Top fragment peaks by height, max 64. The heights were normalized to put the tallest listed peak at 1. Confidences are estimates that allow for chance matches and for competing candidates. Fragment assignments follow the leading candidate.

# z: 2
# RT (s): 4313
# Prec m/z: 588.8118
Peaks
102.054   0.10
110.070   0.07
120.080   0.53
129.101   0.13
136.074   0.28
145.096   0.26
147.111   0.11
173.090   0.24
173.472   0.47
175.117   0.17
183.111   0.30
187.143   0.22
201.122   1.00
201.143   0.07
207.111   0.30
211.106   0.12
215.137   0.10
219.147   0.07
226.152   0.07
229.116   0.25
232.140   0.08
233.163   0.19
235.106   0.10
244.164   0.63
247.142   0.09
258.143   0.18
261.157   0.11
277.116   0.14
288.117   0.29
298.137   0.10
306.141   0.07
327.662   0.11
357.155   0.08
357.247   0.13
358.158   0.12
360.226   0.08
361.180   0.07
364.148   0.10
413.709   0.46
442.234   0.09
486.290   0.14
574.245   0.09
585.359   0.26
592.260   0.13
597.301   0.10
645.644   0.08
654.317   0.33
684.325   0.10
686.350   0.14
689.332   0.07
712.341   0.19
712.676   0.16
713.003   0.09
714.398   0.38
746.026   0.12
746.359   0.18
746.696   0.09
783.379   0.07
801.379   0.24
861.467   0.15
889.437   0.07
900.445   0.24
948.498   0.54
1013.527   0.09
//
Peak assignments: 102.054: a1, 120.080: immonium F, 129.101: y1-18, 147.111: y1, 201.122: a2, 211.106: b2-18, 226.152: y2-18, 229.116: b2, 244.164: y2, 298.137: b3-18, 357.247: y3, 358.158: internal-EVE, 364.148: internal-SFE, 486.290: y4, 574.245: b5-18, 585.359: y5, 592.260: b5, 714.398: y6, 861.467: y7, 948.498: y8
Call: EVSFEVELPK, firm, 99%
Modified residues: none
Elemental formula: C54H85N11O18
Error: +1.4 ppm
Bonds covered: 8 of 9
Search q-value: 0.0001
Observed mass: 1175.609 Da
Order not shown by the fragments: E1-V2

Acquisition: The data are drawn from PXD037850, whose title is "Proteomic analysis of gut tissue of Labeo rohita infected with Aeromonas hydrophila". Sample origin: Labeo rohita. Conditions of this sample: material: intestine tissue; treatment: vehicle (PBS injection); time: 48 hours post infection. Proteolysis: trypsin. Measured on Orbitrap Fusion (HCD).